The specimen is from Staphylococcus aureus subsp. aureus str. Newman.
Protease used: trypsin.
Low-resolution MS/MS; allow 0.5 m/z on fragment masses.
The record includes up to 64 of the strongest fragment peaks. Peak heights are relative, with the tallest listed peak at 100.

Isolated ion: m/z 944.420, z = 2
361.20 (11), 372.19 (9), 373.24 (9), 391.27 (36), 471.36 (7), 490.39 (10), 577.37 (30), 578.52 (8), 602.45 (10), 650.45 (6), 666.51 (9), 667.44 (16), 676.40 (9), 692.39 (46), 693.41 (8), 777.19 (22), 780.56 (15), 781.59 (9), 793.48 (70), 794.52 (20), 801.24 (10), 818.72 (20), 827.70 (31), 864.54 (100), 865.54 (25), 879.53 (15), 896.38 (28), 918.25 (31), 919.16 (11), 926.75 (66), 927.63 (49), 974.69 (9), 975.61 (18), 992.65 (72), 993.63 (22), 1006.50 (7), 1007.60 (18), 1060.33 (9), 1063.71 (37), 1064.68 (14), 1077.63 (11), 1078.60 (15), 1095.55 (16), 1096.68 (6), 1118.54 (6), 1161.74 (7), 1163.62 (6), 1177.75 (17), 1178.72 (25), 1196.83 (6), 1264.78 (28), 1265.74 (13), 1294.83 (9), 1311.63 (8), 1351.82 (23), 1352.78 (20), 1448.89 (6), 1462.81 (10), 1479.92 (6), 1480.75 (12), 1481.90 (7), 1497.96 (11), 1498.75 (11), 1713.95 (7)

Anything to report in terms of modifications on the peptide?
None to report.

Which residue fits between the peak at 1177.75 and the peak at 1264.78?
Gap of 87.03 observed, consistent with residue mass 87.03 for serine (S).

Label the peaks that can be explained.
391.27 y3
490.39 y4
577.37 y5
692.39 y6
793.48 y7
864.54 y8
992.65 y9
1063.71 y10
1177.75 y11
1264.78 y12
1351.82 y13
676.40 y13++
777.19 y15++
827.70 y16++
896.38 b9
1095.55 b11
1196.83 b12
1311.63 b13
1497.96 b15
1713.95 b17
373.24 y3-H2O
975.61 y9-NH3
667.44 y13-H2O++
1448.89 y14-NH3
818.72 y16-H2O++
879.53 b9-NH3
1006.50 b10-H2O
1007.60 b10-NH3
1077.63 b11-H2O
1078.60 b11-NH3
1178.72 b12-H2O
1479.92 b15-H2O
1480.75 b15-NH3
578.52 y5 M+1
794.52 y7 M+1
865.54 y8 M+1
993.63 y9 M+1
1064.68 y10 M+1
1096.68 b11 M+1
1265.74 y12 M+1
1352.78 y13 M+1
1481.90 b15-NH3 M+1

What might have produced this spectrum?
1. SFTSNSSNAQATDSVSER (99%)